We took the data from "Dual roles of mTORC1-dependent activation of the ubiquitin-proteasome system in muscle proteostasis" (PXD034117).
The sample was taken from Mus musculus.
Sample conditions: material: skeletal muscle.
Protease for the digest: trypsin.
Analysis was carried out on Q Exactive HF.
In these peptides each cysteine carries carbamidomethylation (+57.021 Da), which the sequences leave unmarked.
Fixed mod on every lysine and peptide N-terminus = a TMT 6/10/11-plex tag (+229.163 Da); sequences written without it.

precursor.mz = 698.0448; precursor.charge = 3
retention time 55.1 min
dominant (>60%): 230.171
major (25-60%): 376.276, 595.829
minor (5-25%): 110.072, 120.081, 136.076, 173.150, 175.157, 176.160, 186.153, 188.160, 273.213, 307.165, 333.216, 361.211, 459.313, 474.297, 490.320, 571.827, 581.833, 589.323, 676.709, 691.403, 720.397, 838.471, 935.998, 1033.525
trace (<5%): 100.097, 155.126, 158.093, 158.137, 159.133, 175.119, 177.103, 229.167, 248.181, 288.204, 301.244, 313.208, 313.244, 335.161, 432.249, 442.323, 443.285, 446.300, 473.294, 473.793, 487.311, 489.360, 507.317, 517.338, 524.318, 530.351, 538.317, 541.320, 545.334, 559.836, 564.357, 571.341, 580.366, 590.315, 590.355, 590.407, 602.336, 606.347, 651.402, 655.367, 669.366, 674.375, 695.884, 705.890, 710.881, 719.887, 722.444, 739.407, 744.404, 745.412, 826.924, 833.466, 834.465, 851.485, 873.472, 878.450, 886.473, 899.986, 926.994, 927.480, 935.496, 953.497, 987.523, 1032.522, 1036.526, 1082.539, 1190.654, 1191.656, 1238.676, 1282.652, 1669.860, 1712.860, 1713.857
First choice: MLDKEDFTM[+15.9949]MK (prob. 95%)
PTMs: oxidation on M9 | Chemical formula: C83[13C]12H157N16[15N]3O26S3 | Share of listed intensity explained: 53% | Protein match: Glycogen [starch] synthase, muscle (Gys1, Q9Z1E4) | Location: 419-429 | Precursor neutral mass: 2091.113 Da
Matched peaks:
120.081,Imm-F
230.171,intact tag
333.216,a1
361.211,b1
376.276,y1
446.300,a2
473.793,b4²⁺
474.297,b2
507.317,y2
538.317,b5²⁺
589.323,b3
590.355,y3-CH4SO
595.829,b6²⁺
602.336,internal-DKE
669.366,b7²⁺
676.709,prec-CH4SO³⁺
691.403,y4-CH4SO
710.881,b8-H2O²⁺
719.887,b8²⁺
838.471,y5-CH4SO
953.497,y6-CH4SO
1082.539,y7-CH4SO
1190.654,b6